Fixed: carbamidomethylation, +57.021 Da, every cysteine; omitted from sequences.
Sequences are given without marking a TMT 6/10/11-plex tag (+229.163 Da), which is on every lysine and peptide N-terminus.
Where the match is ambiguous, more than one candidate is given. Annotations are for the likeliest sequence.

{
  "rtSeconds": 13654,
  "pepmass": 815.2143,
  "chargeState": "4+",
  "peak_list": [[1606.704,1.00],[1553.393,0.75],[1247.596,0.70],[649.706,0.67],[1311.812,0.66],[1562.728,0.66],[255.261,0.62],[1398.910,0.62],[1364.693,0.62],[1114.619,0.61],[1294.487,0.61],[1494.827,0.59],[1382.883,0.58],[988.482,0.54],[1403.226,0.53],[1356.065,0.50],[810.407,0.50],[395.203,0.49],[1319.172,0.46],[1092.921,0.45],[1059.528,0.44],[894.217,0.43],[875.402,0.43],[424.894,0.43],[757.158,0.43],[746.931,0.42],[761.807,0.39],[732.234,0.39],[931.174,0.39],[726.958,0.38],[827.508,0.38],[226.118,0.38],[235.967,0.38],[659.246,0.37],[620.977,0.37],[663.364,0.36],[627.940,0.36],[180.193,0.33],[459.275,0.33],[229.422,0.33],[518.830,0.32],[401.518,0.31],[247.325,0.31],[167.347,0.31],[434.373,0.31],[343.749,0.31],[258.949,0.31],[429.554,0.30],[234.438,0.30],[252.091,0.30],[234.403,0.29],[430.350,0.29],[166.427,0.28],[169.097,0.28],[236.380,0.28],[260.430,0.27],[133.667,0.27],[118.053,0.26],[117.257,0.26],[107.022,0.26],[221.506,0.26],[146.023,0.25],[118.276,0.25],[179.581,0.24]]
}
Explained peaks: b2 2+ 343.749; y3 395.203; y7 875.402; y8 988.482; y9 1059.528; y11 1247.596; b10 1398.910
Top hit: KVVATAVTLGVPTPAFSTALAFFDGYR [good, 90%]
Calculated monoisotopic mass: 3256.8266 Da
Matched intensity: 13%
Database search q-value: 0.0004
Source protein: 6-phosphogluconate dehydrogenase, decarboxylating (MGAL_10B021916, A0A8B6H4C2)
Measured neutral mass: 3256.828 Da

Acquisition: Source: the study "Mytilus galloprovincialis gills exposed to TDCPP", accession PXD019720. organism=Mytilus galloprovincialis. Conditions of this sample: run type: fraction series; material: gills; mixed conditions: control, solvent control (acetone) and TDCPP 10 µg/L at 7 and 28 days; extract: high pH reversed-phase peptide fraction; fraction: fraction 8. The proteins were cleaved with trypsin. Mass spectrometer: LTQ Orbitrap Elite.